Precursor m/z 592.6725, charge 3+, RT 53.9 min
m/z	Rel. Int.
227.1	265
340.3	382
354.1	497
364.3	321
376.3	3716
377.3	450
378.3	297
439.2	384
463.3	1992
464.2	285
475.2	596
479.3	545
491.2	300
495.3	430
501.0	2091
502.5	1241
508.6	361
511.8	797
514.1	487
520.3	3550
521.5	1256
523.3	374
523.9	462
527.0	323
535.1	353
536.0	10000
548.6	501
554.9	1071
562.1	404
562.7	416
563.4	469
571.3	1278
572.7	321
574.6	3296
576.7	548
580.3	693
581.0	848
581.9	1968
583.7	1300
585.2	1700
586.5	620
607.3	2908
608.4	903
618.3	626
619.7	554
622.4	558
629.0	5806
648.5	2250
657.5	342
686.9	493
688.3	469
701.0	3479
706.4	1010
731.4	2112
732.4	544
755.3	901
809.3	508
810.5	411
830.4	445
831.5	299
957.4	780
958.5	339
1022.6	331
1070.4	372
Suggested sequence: (tmt)-EVC(cam)IPEIVSGSK(tmt) - 99%
Formula: C72[13C]8H136N16[15N]2O24S
Theoretical neutral mass: 1774.9905 Da
Precursor error: +2.9 ppm
Explained intensity: 63%
Bonds covered: 8 of 11
Neutral mass: 1774.996 Da
Residues the ladder does not order: E1-C3, P5-E6
Peaks accounted for: y1 (376.3), y1 isotope (377.3), y2 (463.3), y2 isotope (464.2), b6++ (479.3), y3 (520.3), y3 isotope (521.5), y8++ (523.3), b7++ (536.0), y9-NH3++ or y9-H2O++ (571.3), b8++ (585.2), y4 (607.3), y4 isotope (608.4), b3 (618.3), b9++ (629.0), b10-H2O++ (648.5), b10++ (657.5), b11++ (701.0), y5 (706.4), b4 (731.4), b4 isotope (732.4), b6 (957.4), b6 isotope (958.5)

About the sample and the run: The sample originates from Homo sapiens. Experimental condition: material: cells (streptavidin-enriched proximity-labeled proteins); genotype: doxycycline-inducible AT1R-APEX overexpression; extract: biotin-streptavidin enrichment; method: TMT multiplexed labeling, Orbitrap. The protein sample was treated with trypsin for digestion. Ion dissociation was performed by CID. Fragment masses are of low resolution, good to about 0.5 m/z.